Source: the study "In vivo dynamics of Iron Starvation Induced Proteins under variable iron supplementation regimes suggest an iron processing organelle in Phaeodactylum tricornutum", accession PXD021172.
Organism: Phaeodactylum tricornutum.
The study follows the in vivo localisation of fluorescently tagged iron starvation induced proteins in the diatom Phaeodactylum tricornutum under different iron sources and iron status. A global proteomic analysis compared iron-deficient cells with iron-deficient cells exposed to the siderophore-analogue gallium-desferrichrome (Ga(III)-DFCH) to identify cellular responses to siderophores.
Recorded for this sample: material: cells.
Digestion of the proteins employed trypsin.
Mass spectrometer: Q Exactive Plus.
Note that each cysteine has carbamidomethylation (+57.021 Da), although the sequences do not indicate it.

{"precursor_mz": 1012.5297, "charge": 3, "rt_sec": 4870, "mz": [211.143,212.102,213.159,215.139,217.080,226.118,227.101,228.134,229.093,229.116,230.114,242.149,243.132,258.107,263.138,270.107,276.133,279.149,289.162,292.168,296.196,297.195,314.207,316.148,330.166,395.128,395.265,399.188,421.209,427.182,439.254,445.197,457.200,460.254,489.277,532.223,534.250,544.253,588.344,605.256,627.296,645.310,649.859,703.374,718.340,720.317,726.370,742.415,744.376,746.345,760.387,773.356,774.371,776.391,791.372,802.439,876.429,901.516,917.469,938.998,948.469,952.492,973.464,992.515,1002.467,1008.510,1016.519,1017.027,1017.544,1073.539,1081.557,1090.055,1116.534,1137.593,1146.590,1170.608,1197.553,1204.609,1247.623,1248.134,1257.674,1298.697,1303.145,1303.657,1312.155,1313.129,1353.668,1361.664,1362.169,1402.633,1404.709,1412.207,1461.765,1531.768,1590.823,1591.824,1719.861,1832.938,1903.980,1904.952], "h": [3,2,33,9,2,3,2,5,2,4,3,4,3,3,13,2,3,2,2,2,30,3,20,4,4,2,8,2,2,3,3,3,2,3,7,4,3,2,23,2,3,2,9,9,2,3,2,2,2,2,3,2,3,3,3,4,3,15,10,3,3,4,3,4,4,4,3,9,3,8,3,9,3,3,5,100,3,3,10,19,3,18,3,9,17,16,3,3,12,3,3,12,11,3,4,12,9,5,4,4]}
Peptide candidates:
1. VITVESDLFQALEEYKPGDVVDVTVNR - 90%
Mods: none
Chemical formula: C135H215N33O46
Precursor mass error: +5.7 ppm
Backbone bonds with an ion: 21 of 26
Precursor neutral mass: 3034.567 Da
Annotated peaks:
mz,ion
213.159,b2
215.139,IT internal
217.080,ES internal
229.116,VE internal
243.132,LE internal
270.107,PGD internal
276.133,FQ internal
289.162,y2
292.168,YK internal
296.196,b3-H2O
314.207,b3
316.148,VES internal
330.166,TVE internal
395.265,b4-H2O
421.209,EYK internal
460.254,LFQA internal
489.277,y4
588.344,y5
649.859,y12^2+
703.374,y6
726.370,b7-H2O
744.376,b7
802.439,y7
901.516,y8
952.492,y17^2+
1016.519,y9
1073.539,y10
1081.557,y19-NH3^2+
1090.055,y19^2+
1137.593,y20-H2O^2+
1146.590,y20^2+
1170.608,y11
1247.623,y22^2+
1248.134,y22^2+ 13C
1298.697,y12
1303.145,y23-H2O^2+
1303.657,y23-H2O^2+ 13C
1312.155,y23^2+
1361.664,y24^2+
1412.207,y25^2+
1461.765,y13
1590.823,y14
1719.861,y15
1832.938,y16
1903.980,y17